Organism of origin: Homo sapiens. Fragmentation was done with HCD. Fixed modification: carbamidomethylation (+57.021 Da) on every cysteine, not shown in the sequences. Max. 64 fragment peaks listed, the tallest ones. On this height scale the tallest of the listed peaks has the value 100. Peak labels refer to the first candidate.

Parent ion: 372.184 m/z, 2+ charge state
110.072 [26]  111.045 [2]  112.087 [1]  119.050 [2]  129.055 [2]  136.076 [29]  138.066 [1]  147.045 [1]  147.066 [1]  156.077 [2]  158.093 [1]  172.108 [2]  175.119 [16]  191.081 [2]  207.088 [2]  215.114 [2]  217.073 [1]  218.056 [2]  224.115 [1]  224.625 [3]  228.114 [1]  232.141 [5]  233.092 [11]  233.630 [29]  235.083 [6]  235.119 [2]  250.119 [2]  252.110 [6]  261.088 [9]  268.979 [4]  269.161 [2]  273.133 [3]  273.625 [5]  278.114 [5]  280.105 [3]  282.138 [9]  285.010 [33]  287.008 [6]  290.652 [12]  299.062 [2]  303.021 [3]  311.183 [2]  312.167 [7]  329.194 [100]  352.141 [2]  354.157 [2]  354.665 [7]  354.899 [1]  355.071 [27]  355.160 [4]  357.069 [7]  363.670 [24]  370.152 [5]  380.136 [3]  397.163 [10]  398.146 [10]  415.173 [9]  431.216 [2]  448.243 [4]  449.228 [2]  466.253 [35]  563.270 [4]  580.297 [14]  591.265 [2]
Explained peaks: 175.119: y1+, 232.141: y2+, 329.194: y3+, 466.253: y4+, 233.630: y4++, 580.297: y5+, 290.652: y5++, 278.114: b2+, 415.173: b3+, 158.093: y1-NH3+, 215.114: y2-NH3+, 311.183: y3-H2O+, 312.167: y3-NH3+, 448.243: y4-H2O+, 449.228: y4-NH3+, 563.270: y5-NH3+, 282.138: y5-NH3++, 261.088: b2-NH3+, 397.163: b3-H2O+, 398.146: b3-NH3+, 250.119: a2+, 363.670: precursor-NH3++, 224.115: internal NH-CO, 235.119: internal HP, 252.110: internal NH, 110.072: Imm-H, 112.087: Imm-R-NH3, 136.076: Imm-Y
Top candidate: YNHPGR
P(correct): 0.99
Modified residues: none | Elemental formula: C32H46N12O9 | Share of listed intensity explained: 70% | Backbone bonds with an ion: 5 of 5 | Protein match: CXADR-like membrane protein (CLMP, Q9H6B4) | Location: 187-192 | Organism: Homo sapiens | Observed mass: 742.353 Da | Order not fixed by the main ion series: none